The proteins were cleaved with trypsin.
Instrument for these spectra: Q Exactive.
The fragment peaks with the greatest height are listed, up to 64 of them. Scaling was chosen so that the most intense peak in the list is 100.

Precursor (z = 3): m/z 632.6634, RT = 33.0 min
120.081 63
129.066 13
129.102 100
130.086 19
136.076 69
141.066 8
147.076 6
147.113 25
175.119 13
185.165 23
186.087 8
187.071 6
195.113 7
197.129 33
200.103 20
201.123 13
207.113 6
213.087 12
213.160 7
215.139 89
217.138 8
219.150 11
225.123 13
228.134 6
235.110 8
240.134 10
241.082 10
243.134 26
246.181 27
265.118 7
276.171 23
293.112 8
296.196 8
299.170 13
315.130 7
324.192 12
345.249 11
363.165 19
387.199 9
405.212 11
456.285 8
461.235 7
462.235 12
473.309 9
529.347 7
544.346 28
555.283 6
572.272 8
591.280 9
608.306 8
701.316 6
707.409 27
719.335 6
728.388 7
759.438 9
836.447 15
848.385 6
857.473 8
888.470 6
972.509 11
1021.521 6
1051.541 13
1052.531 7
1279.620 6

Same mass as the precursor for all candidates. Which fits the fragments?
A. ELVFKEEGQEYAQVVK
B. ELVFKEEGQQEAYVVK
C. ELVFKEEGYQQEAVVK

Pick A, ELVFKEEGQEYAQVVK. Ion matches (b and y): 10 for A, 7 for B and 6 for C.

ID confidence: firm
Ion assignments: 147.11: y1 +K, 246.18: y2 +V, 345.25: y3 +V, 473.31: y4 +Q, 544.35: y5 +A, 707.41: y6 +Y, 836.45: y7 +E, 1021.52: y9 +GQ, 1279.62: y11 +EE, 243.13: b2 +EL, 129.10: y1-H2O, 130.09: y1-NH3, 456.29: y4-NH3, 225.12: b2-H2O, 324.19: b3-H2O, 215.14: a2, 185.17: LV-CO internal, 186.09: GQ internal, 187.07: EG internal, 200.10: AQ internal, 207.11: YA-CO internal, 213.16: LV internal, 228.13: QV internal, 235.11: YA internal, 265.12: EY-CO internal, 276.17: FK internal, 293.11: EY internal, 299.17: AQV internal, 315.13: EGQ internal, 363.17: YAQ internal, 405.21: FKE internal, 462.24: YAQV internal, 120.08: imm. F, 136.08: imm. Y